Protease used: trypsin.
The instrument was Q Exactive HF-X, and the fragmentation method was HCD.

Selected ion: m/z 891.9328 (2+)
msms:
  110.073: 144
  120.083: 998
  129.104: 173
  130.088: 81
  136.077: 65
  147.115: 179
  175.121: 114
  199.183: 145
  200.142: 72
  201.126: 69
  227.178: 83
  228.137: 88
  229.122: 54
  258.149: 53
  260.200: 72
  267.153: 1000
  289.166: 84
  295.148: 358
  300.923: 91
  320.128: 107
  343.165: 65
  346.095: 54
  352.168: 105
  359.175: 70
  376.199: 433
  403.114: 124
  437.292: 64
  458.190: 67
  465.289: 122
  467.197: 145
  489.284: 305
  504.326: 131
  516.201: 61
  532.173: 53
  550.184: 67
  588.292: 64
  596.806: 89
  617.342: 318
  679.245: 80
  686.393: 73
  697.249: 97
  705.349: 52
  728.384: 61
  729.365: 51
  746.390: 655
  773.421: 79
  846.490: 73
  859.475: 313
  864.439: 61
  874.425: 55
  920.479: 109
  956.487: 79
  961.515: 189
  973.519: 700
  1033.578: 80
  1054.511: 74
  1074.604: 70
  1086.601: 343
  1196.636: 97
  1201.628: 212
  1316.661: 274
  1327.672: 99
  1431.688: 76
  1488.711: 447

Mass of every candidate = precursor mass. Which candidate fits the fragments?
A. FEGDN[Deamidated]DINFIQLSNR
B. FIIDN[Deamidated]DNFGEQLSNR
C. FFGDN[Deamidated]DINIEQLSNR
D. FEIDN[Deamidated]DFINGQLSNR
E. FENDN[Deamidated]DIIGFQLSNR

Answer C: FFGDN[Deamidated]DINIEQLSNR. Matched b and y ions: 5 for A, 6 for B, 17 for C, 5 for D and 5 for E.

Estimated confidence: almost certain
Fragment annotation:
- a2, 267.153
- imm. F, 120.083
- y8, 973.519
- y6, 746.390
- y13, 1488.711
- y3, 376.199
- b2, 295.148
- y9, 1086.601
- y5, 617.342
- y7, 859.475
- y4, 489.284
- y11, 1316.661
- y10, 1201.628
- b4, 467.197
- GDN[Deamidated]D internal, 403.114
- y1, 175.121
- FGD internal, 320.128
- b3, 352.168
- b6, 697.249
- IN internal, 228.137
- y2, 289.166
- b6-H2O, 679.245
- y8-NH3, 956.487
- y12, 1431.688
- IN-CO internal, 200.142
- y3-NH3, 359.175
- LS internal, 201.126
- N[Deamidated]DIN internal, 458.190
- DIN internal, 343.165
- y6-H2O, 728.384
- DI internal, 229.122
- DN[Deamidated]D internal, 346.095
- y6-NH3, 729.365